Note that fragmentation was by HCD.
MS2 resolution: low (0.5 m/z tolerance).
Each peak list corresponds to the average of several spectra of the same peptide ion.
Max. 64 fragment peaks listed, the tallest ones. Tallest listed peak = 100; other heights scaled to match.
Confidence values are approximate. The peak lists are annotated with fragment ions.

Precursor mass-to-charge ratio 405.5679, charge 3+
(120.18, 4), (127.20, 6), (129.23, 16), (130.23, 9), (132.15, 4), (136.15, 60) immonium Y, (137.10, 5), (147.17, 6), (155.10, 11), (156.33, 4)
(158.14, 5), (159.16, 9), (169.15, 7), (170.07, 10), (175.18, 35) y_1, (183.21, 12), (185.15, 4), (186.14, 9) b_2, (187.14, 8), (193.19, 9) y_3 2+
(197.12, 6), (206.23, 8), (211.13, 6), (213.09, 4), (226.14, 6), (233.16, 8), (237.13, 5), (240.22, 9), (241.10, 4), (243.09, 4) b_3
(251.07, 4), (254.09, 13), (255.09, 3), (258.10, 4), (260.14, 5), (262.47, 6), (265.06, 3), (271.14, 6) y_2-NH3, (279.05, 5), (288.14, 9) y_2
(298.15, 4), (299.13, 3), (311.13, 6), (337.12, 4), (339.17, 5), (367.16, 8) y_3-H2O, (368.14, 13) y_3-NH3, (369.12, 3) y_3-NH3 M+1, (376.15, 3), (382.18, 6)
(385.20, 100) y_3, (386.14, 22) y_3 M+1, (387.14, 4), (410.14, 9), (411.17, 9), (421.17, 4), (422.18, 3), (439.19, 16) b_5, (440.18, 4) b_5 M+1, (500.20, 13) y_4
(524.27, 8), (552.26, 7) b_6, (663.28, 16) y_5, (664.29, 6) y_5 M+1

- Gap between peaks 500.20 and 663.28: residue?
  Subtraction gives 163.08, which matches the residue mass of tyrosine (Y) (163.06).

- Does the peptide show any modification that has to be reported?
  No, none.

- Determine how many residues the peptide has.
  Residue count: 11.

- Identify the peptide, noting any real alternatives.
  GKGPVIYDPLR - firm

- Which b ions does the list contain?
  b2, b3, b5 and b6.

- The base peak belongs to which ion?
  The m/z 385.20 peak is y_3, meaning the last 3 residues (PLR), charge 1+.